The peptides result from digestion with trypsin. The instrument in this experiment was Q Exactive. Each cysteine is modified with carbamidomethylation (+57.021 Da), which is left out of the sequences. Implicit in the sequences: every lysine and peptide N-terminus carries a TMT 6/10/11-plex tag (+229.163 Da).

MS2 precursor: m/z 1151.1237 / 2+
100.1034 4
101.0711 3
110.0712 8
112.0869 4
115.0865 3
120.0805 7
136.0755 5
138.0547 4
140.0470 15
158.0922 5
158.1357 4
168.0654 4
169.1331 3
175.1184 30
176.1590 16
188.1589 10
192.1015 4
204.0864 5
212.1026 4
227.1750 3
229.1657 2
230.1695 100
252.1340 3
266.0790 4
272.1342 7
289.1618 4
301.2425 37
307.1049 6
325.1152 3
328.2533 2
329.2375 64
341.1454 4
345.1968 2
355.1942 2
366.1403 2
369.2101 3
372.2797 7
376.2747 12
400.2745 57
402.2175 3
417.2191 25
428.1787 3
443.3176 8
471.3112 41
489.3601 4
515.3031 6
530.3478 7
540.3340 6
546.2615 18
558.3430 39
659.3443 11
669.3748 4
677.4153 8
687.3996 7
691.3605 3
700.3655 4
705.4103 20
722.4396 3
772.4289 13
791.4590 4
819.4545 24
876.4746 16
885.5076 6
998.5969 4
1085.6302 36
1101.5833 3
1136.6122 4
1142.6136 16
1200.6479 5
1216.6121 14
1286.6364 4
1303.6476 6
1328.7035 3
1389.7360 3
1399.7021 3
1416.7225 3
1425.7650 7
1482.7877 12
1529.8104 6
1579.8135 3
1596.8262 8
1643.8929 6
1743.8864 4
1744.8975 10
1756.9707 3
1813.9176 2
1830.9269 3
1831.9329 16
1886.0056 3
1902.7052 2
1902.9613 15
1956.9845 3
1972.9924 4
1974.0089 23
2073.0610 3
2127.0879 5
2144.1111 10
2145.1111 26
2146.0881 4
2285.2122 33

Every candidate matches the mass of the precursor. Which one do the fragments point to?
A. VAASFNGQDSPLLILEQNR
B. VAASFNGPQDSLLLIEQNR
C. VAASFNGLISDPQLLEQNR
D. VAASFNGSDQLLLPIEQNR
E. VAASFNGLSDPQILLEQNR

Answer: B

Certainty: 99%
Annotation: whole tag 230.1695; b1 329.2375; b2 400.2745; b3 471.3112; b4 558.3430; a1 301.2425; y9 1085.6302; y1 175.1184; y3 417.2191; b6 819.4545; b5 705.4103; y4 546.2615; b7 876.4746; precursor-17(2+) 1142.6136; b10 1216.6121; y6 772.4289; y13 1482.7877; y5 659.3443; a3 443.3176; y14 1596.8262; a5 677.4153; y2-17 272.1342; y12 1425.7650; a2 372.2797; a4 530.3478; imm(F) 120.0805; b5-18 687.3996; y7 885.5076; b11 1303.6476; b13 1529.8104; b4-18 540.3340; y1-17 158.0922; y10 1200.6479; y18 1972.9924; y8 998.5969; y2 289.1618; imm(R-17) 112.0869; a6 791.4590; internal-PQD 341.1454; y15 1743.8864; b12 1416.7225; b9 1101.5833; y14-17 1579.8135; imm(Q) 101.0711; y16 1830.9269; b12-17 1399.7021; internal-PQDS 428.1787; y11 1328.7035; internal-LL 227.1750; y16-17 1813.9176